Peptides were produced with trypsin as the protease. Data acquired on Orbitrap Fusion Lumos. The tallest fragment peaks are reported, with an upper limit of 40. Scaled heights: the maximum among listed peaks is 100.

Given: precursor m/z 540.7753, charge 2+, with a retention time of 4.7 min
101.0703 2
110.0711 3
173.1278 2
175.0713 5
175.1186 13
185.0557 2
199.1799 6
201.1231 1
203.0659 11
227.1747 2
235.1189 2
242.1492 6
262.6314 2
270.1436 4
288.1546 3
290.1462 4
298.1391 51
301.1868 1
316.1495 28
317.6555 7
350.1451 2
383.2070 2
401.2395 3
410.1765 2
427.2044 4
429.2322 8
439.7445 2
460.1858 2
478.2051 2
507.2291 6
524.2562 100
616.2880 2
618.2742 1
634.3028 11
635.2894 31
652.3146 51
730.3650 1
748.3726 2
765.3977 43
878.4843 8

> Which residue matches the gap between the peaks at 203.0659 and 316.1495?
It works out to 113.0836, which fits leucine or isoleucine (L/I) (residue mass 113.0841).

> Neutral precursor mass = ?
1079.536 Da [(m/z − 1.00728) × 2].

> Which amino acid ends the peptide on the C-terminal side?
Arginine, written R.

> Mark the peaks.
y1 = 175.1186 | y2 = 290.1462 | y3 = 427.2044 | y4 = 524.2562 | y4++ = 262.6314 | y5 = 652.3146 | y6 = 765.3977 | y6++ = 383.2070 | y7 = 878.4843 | y7++ = 439.7445 | b2 = 203.0659 | b3 = 316.1495 | b4 = 429.2322 | y3-NH3 = 410.1765 | y4-NH3 = 507.2291 | y5-H2O = 634.3028 | y5-NH3 = 635.2894 | y5-H2O++ = 317.6555 | y6-NH3 = 748.3726 | b2-H2O = 185.0557 | b3-H2O = 298.1391 | a2 = 175.0713 | a3 = 288.1546 | a4 = 401.2395 | SL-CO internal = 173.1278 | LI-CO internal = 199.1799 | SL internal = 201.1231 | LI internal = 227.1747 | PH internal = 235.1189 | IQ internal = 242.1492 | PHD internal = 350.1451 | QPHD internal = 478.2051 | Imm-Q = 101.0703 | Imm-H = 110.0711

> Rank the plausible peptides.
DSLIQPHDR
Reliability: firm
Could also be: none